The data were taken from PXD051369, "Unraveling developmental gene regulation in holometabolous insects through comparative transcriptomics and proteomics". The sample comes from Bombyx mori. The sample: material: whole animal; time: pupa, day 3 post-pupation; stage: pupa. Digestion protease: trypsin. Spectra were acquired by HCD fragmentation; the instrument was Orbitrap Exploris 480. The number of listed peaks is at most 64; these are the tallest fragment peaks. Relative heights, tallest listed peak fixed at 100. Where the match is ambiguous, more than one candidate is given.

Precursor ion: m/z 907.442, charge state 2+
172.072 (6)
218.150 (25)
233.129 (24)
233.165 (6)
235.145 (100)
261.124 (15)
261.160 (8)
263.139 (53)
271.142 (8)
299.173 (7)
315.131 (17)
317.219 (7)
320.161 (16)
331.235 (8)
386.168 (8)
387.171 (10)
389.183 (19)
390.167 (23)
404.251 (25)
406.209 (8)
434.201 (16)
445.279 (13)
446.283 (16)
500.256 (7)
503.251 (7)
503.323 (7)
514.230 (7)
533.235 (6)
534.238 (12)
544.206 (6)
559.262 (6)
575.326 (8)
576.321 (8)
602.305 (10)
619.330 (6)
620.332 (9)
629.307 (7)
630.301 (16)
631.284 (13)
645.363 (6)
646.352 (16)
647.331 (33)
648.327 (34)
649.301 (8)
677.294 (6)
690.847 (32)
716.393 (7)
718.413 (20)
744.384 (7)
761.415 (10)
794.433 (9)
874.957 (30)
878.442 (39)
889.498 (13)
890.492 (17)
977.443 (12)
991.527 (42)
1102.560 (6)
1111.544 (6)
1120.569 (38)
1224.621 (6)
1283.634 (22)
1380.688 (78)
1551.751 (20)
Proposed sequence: YVGNPYELC(cam)SQVSVAK 0.99
Modified residues: carbamidomethylation on C9
Calculated monoisotopic mass: 1812.8716 Da
Explained intensity: 60%
Backbone bonds with an ion: 12 of 15
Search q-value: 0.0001
Taxon: Bombyx mori
Marked peaks: {"172.072": "internal GN", "218.150": "y2", "233.129": "internal PY-CO", "235.145": "a2", "261.124": "internal PY", "263.139": "b2", "271.142": "internal VGN", "317.219": "y3", "320.161": "b3", "390.167": "internal PYE", "404.251": "y4", "406.209": "a4", "434.201": "b4", "503.251": "internal PYEL", "503.323": "y5", "514.230": "b5-NH3", "677.294": "b6-NH3", "690.847": "y12^2+", "718.413": "y7", "878.442": "y8", "991.527": "y9", "1102.560": "y10-H2O", "1120.569": "y10", "1283.634": "y11", "1380.688": "y12", "1551.751": "y14"}